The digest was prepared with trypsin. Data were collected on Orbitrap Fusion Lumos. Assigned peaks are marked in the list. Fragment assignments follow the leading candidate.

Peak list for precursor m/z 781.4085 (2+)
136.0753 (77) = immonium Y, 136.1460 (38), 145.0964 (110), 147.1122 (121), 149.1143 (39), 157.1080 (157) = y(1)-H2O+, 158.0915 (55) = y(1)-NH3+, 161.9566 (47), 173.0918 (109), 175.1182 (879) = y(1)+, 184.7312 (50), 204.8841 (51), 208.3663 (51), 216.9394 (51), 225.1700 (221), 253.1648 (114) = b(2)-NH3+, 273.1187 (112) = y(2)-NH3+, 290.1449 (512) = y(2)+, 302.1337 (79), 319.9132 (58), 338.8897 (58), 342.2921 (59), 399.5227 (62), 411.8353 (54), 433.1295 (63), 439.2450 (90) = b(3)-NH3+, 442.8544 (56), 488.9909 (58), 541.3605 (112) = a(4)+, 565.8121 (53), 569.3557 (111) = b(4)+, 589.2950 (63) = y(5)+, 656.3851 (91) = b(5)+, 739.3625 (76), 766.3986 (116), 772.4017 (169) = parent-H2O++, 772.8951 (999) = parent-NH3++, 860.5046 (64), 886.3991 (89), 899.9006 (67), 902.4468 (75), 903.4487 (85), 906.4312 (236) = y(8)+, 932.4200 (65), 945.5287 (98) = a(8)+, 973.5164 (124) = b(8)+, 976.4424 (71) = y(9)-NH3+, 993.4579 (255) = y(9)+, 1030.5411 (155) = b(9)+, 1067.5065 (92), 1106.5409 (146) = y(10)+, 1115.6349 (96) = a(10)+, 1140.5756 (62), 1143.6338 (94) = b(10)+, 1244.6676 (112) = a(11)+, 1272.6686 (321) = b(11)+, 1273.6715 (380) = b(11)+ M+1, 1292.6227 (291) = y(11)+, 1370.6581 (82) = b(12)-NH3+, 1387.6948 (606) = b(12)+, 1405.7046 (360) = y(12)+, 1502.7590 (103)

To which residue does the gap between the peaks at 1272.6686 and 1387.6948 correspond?
Here the gap is 115.0262, a match for aspartate (D) with its residue mass of 115.0269.

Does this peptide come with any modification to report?
None.

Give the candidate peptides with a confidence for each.
RIWISPGYGLEDR (confidence 99%)